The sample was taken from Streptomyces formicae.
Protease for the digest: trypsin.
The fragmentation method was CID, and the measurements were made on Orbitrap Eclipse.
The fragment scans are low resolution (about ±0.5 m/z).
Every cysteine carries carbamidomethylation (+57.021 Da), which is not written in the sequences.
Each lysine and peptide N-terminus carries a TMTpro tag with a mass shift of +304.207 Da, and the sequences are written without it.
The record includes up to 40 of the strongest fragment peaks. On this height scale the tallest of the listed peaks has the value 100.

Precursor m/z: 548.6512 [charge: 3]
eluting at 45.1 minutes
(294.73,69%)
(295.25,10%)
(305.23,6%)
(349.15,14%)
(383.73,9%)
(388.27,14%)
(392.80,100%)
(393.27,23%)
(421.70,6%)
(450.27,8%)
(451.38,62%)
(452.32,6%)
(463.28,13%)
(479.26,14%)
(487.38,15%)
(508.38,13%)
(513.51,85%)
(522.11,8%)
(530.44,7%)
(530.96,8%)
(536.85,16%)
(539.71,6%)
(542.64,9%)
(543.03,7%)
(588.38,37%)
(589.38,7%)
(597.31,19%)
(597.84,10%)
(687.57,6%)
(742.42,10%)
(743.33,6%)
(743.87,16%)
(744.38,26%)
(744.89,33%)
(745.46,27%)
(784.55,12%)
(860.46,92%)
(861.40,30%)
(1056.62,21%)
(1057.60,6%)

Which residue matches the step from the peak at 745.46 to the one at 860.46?
A difference of 115.00 is observed; it matches aspartate (D), residue mass 115.03.

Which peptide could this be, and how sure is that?
ASPNADPVHK (confidence 99%)

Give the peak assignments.
392.80: y4²⁺, 860.46: b6, 294.73: y2²⁺, 451.38: y1, 588.38: y2, 861.40: b6 isotope, 745.46: b5, 1056.62: b8, 597.31: b9²⁺, 479.26: b7²⁺, 463.28: b2, 784.55: y4, 450.27: y5²⁺, 589.38: y2 isotope, 1057.60: b8 isotope, 421.70: b6-H2O²⁺, 452.32: y1 isotope, 687.57: y3

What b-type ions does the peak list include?
b2, b5, b6, b7, b8 and b9.